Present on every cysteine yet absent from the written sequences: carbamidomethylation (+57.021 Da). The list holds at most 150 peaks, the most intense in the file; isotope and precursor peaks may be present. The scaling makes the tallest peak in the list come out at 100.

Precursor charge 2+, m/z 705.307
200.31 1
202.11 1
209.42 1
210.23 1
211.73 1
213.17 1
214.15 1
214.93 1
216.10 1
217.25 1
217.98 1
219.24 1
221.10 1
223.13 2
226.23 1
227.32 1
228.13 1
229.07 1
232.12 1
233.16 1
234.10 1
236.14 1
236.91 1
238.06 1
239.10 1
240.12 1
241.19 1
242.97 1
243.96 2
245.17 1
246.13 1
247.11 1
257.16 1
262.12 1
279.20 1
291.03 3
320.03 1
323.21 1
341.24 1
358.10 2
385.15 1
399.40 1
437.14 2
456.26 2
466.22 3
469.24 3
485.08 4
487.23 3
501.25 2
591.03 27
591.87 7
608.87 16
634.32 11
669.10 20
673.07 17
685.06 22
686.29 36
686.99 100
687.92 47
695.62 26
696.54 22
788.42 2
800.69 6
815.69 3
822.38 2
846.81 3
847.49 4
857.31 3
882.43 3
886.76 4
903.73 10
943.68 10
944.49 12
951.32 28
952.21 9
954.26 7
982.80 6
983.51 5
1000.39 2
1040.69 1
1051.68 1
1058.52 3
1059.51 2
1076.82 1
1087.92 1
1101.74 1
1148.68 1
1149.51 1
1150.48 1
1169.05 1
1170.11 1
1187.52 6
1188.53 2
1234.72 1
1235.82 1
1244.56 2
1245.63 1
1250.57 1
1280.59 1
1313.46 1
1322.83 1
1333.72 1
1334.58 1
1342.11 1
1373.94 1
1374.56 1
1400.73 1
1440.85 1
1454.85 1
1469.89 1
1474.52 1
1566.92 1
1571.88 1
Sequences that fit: no reliable match

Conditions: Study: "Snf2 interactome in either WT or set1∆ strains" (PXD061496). Sample from Saccharomyces cerevisiae. Conditions of this sample: material: Snf2-GFP affinity purification; extract: GFP nanobody pull-down, in-gel trypsin digest. The digestion used trypsin. Instrument: Orbitrap Fusion. Fragment m/z values are accurate only to about 0.5.